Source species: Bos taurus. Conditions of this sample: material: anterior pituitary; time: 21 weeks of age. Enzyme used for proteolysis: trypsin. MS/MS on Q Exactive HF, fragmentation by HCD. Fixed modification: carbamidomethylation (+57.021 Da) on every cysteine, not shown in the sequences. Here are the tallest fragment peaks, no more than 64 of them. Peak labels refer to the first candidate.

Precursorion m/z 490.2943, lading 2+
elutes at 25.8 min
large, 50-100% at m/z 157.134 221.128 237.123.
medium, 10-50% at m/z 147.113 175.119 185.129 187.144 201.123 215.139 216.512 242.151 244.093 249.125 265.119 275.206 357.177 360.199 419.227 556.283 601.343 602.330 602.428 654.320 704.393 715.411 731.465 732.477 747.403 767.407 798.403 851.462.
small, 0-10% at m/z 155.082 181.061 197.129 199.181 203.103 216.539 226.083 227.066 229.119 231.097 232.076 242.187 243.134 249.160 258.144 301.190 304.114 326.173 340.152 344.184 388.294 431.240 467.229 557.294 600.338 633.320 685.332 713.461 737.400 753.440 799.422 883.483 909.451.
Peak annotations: 147.113 y1, 275.206 y2, 388.294 y3, 602.428 y5, 731.465 y6, 249.125 b2, 713.461 y6-18, 221.128 a2, 326.173 internal ETI-18, 344.184 internal ETI
Putative IDs:
  TFETIIKK [confident]
Modifications: none
Chemical formula: C46H78N10O13
Calculated monoisotopic mass: 978.5750 Da
Mass error: -1.0 ppm
Intensity explained: 24%
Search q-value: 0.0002
From protein: Interferon-induced GTP-binding protein Mx1 (MX1, P79135)
Taxon: Bos taurus